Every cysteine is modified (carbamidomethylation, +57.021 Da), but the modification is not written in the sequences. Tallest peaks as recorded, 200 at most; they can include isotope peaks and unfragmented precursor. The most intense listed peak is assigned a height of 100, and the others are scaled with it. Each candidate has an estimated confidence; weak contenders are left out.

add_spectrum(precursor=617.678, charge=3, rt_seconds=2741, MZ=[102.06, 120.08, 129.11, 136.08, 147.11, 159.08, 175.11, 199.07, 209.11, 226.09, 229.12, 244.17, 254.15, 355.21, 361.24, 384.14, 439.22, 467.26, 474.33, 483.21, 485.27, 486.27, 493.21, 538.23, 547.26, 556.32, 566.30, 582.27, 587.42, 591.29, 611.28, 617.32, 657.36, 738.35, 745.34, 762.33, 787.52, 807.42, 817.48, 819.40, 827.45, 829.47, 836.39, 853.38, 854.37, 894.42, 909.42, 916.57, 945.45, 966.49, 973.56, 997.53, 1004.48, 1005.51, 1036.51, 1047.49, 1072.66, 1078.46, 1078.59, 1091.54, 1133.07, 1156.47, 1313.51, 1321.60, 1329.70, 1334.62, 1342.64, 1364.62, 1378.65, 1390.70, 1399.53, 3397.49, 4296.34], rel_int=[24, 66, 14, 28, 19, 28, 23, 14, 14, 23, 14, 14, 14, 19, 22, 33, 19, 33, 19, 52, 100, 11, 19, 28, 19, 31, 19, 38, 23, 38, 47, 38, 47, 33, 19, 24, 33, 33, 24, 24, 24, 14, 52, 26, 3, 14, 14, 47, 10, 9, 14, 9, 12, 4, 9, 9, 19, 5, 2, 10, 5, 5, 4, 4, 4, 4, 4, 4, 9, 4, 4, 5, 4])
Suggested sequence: GPGQAEAPAGVESILLTIK
Confidence: strong, 90%
Chemical formula: C82H139N21O27
Theoretical neutral mass: 1850.0149 Da
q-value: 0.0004
Species: Homo sapiens
Residues the ladder does not order: G1-A7, P8-A9, S13-I14, T17-K19
Peak labels: 836.39: b10 | 611.28: b7 | 916.57: y8 | 787.52: y7 | 762.33: b9-NH3 | 587.42: y5 | 361.24: y3 | 474.33: y4 | 1072.66: y10 | 1047.49: b12-NH3

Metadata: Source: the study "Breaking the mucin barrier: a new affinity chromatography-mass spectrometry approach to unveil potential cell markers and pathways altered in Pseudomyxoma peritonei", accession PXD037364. Organisms in this study: Homo sapiens and Trypanosoma cruzi cruzi. Cleavage enzyme: trypsin. The experiment used TripleTOF 6600 as its mass spectrometer.